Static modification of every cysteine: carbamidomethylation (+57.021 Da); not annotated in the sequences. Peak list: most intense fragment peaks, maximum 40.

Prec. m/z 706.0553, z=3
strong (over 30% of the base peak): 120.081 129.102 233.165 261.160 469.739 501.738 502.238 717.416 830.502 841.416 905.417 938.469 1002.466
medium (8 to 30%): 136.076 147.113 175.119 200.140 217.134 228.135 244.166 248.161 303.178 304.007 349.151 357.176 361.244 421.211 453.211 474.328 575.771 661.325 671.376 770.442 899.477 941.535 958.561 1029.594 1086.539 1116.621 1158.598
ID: KKGEIDVETSAQLNELITK
Confidence in the match: 0.99
Lower-ranked matches: none
Mods: none
Error: +0.8 ppm
Matched intensity: 33%
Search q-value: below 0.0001
Order not shown by the fragments: G3-D6, N14-E15
Fragment matches:
- 147.11: y1+
- 248.16: y2+
- 361.24: y3+
- 474.33: y4+
- 717.42: y6+
- 830.50: y7+
- 958.56: y8+
- 1029.59: y9+
- 1116.62: y10+
- 129.10: b2++
- 671.38: b6+
- 770.44: b7+
- 899.48: b8+
- 1158.60: b11+
- 941.54: y8-NH3+
- 357.18: int. LNE

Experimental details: Species sampled: Helicobacter cinaedi CCUG 18818 = ATCC BAA-847. Recorded for this sample: strain: ATCC BAA-847. Enzyme: trypsin. The spectra were recorded on Q Exactive HF.